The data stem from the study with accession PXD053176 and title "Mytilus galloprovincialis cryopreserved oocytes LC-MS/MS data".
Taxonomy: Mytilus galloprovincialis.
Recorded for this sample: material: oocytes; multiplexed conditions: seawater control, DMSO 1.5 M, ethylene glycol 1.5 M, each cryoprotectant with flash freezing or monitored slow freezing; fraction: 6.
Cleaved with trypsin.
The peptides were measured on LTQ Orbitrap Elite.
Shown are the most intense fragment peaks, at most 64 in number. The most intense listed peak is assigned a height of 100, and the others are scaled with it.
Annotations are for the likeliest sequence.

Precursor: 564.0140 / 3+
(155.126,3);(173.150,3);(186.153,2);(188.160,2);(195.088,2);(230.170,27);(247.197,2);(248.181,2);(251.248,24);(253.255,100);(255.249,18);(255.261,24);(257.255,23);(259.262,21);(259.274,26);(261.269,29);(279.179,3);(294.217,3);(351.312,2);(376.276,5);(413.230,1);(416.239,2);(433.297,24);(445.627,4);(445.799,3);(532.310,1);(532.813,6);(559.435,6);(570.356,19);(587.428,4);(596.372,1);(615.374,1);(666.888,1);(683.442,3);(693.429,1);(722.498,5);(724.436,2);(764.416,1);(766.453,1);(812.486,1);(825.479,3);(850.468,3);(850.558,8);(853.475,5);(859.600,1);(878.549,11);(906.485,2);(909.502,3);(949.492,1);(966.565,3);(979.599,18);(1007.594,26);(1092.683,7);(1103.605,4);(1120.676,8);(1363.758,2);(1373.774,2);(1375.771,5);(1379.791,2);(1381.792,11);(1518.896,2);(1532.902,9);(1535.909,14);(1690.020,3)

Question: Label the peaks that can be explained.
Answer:
- y_1 +K(tmt), 376.276
- y_2 +G, 433.297
- y_3 +H, 570.356
- y_4 +L, 683.442
- y_5 +E, 812.486
- y_7 +YQ, 1103.605
- b_1 +(tmt)-K(tmt), 587.428
- b_1²⁺, 294.217
- b_3 +YQ, 878.549
- b_4 +E, 1007.594
- b_5 +L, 1120.676
- a_1, 559.435
- a_2, 722.498
- a_3, 850.558
- a_4, 979.599
- a_5, 1092.683
- prec, 1690.020
- whole tag, 230.170

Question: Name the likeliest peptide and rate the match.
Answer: (tmt)-K(tmt)YQELHGK(tmt)
How sure: 99%
Close rivals: n/a